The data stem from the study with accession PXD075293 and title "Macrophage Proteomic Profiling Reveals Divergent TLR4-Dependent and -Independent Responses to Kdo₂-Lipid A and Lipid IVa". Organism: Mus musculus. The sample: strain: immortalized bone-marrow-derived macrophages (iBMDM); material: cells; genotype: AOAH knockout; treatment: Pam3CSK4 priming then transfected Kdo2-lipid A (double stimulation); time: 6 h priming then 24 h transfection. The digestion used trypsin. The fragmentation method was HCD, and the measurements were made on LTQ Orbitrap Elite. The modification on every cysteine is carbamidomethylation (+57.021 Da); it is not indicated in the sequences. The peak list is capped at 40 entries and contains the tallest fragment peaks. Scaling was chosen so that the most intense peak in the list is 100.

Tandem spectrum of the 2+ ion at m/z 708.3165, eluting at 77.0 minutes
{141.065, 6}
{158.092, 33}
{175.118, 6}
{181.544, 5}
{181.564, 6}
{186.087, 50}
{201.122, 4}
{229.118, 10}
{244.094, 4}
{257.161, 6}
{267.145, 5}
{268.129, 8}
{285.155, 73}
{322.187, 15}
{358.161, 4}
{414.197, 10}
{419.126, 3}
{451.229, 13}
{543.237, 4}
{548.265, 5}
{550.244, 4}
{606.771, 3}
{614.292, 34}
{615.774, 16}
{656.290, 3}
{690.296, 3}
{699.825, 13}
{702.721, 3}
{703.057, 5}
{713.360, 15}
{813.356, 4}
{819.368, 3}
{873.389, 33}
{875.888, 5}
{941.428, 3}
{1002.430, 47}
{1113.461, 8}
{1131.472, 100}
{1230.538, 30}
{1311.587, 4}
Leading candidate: NAVEECVYEFR (0.99)
PTMs: only the fixed ones
Elemental formula: C61H90N16O21S
Mass error: -0.2 ppm
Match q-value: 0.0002
Source protein: Heat shock protein 105 kDa (Hsph1, Q61699)
Location: 637-647
Organism: Mus musculus
Residues whose order the peaks leave open: N1-A2
Peaks accounted for:
158.092 → a2
175.118 → y1
186.087 → b2
201.122 → internal VE-CO
229.118 → internal VE
257.161 → a3
267.145 → b3-H2O
268.129 → b3-NH3
285.155 → b3
322.187 → y2
358.161 → internal VEE
414.197 → b4
451.229 → y3
543.237 → b5
606.771 → y9-H2O(2+)
614.292 → y4
615.774 → y9(2+)
713.360 → y5
873.389 → y6
1002.430 → y7
1113.461 → y8-H2O
1131.472 → y8
1230.538 → y9